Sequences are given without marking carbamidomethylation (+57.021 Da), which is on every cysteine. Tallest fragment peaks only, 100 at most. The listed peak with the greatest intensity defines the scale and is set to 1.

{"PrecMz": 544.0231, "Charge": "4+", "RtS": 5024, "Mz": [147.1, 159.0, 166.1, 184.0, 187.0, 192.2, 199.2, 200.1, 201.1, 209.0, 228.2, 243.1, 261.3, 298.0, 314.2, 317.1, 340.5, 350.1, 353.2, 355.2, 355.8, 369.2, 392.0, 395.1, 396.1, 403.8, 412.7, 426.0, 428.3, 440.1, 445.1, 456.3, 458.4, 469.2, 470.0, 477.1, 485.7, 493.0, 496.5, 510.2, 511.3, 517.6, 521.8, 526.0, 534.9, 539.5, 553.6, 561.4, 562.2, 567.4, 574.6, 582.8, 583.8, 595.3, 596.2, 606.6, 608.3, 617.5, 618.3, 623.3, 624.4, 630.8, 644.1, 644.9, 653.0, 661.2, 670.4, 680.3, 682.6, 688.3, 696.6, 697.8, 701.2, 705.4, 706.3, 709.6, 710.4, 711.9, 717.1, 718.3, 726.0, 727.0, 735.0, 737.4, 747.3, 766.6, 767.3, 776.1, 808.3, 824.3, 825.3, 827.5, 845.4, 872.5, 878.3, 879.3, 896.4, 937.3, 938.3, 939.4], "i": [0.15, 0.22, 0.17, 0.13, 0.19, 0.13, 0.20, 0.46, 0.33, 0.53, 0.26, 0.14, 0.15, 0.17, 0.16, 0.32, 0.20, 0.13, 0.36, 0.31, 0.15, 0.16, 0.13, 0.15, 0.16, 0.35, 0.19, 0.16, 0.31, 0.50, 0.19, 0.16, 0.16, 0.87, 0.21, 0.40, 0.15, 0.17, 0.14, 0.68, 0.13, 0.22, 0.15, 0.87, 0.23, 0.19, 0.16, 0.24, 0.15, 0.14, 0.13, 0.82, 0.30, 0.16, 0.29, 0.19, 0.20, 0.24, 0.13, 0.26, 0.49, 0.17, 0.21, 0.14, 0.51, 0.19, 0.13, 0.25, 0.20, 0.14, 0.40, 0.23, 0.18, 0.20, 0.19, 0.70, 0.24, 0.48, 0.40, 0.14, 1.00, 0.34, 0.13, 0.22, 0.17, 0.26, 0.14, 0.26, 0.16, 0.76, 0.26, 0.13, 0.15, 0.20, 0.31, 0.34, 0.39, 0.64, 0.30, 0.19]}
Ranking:
* AHWDIGTDLNILDFDRGSK 0.99
Modified residues: none
Mass error: +1.5 ppm
Matched intensity: 27%
Protein: Serine--tRNA ligase (serS, D6GTM0)
Protein positions: 139-157
Organism: Filifactor alocis
Neutral mass: 2172.063 Da
Order not shown by the fragments: A1-H2, D13-S18
Annotated peaks:
y1	147.1
imm W	159.0
b2	209.0
b3	395.1
b4	510.2
b4 isotope	511.3
y9++	526.0
y5 or b10++	562.2
y10++	582.8
b5	623.3
b6	680.3
y12++	696.6
y13++	747.3
y14++	776.1
y7	824.3
y7 isotope	825.3
b8	896.4
y8	937.3
y8 isotope	938.3

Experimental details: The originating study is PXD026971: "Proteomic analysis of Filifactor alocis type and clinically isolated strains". The sample material stems from Filifactor alocis. Experimental condition: material: cells; medium: fastidious anaerobe agar; time: 3 days; extract: tryptic digest (PreOmics iST). Proteins were cut into peptides with trypsin. Acquired on Orbitrap Fusion with HCD. Fragment m/z values are accurate only to about 0.5.